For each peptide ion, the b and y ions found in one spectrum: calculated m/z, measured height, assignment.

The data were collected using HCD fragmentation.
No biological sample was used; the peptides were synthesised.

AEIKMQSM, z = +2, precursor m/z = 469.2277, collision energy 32
150.0583	879	y1
201.0870	999	b2
237.0903	529	y2
314.1711	80	b3
351.1862	10	b6 2+
365.1489	130	y3
394.7022	10	b7 2+
442.2660	50	b4
496.1894	120	y4
573.3065	150	b5
624.2844	519	y5
701.3651	120	b6
737.3685	559	y6
788.3971	60	b7
866.4110	50	y7

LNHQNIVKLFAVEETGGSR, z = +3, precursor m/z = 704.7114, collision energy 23
175.1190	28	y1
228.1343	70	b2
262.1510	14	y2
319.1725	113	y3
365.1932	127	b3
376.1939	295	y4
417.7012	28	y8 2+
474.2747	98	b8 2+
477.2416	324	y5
493.2518	127	b4
530.8167	661	b9 2+
583.2960	42	y11 2+
604.3510	647	b10 2+
606.2842	549	y6
607.2947	211	b5
639.8695	647	b11 2+
647.3435	127	y12 2+
689.4037	774	b12 2+
696.8777	197	y13 2+
720.3787	211	b6
735.3268	999	y7
753.4197	28	y14 2+
753.9250	492	b13 2+
810.4412	239	y15 2+
818.4463	324	b14 2+
819.4471	703	b7
834.3952	788	y8
868.9702	310	b15 2+
874.4705	141	y16 2+
897.4809	42	b16 2+
905.4323	746	y9
925.9916	70	b17 2+
942.9999	197	y17 2+
947.5421	98	b8
969.5076	70	b18 2+
1052.5007	422	y10
1165.5848	141	y11

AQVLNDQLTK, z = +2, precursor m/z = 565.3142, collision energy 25
147.1128	50	y1
200.1030	999	b2
248.1605	70	y2
299.1714	370	b3
361.2445	30	y3
412.2554	50	b4
416.2322	10	y7 2+
465.7664	50	y8 2+
489.3031	40	y4
529.7957	50	y9 2+
604.3301	60	y5
718.3730	280	y6
831.4570	539	y7
930.5255	699	y8

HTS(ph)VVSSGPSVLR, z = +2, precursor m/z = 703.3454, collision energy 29
175.1190	240	y1
239.1139	979	b2
288.2030	50	y2
406.1122	120	b3
505.1806	90	b4
571.3562	70	y5
604.2491	350	b5
628.3777	320	y6
715.4097	350	y7
802.4418	999	y8
901.5101	929	y9
1000.5786	370	y10
1167.5769	350	y11
1268.6246	120	y12

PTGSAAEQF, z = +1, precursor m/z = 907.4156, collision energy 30
199.1077	380	b2
256.1292	300	b3
343.1612	480	b4
414.1983	629	b5
485.2354	879	b6
614.2780	999	b7

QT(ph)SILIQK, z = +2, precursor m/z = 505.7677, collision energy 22
147.1128	360	y1
275.1714	679	y2
310.0799	100	b2
351.2314	20	y6 2+
388.2554	569	y3
501.3395	999	y4
510.1960	60	b4
614.4236	130	y5
623.2800	50	b5
701.4556	240	y6
736.3641	20	b6
864.4227	30	b7
882.4696	70	y7

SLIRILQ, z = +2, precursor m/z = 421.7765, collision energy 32
147.0764	250	y1
201.1234	130	b2
235.6579	30	b4 2+
260.1605	70	y2
470.3085	220	b4
529.3456	220	y4
583.3926	160	b5
642.4297	999	y5
696.4767	130	b6
755.5138	40	y6

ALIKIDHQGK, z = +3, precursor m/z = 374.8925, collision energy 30
147.1128	629	y1
185.1284	260	b2
204.1343	330	y2
235.1295	80	y4 2+
332.1928	230	y3
349.1850	120	y6 2+
413.2325	999	y7 2+
469.2518	430	y4
469.7745	410	y8 2+
526.3166	80	y9 2+
584.2787	460	y5
697.3628	859	y6
825.4577	360	y7

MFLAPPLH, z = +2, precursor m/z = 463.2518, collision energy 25
156.0768	70	y1
232.1368	50	y4 2+
279.1162	529	b2
392.2002	240	b3
397.7316	30	y7 2+
463.2664	999	y4
534.3035	390	y5
647.3875	400	y6
794.4559	120	y7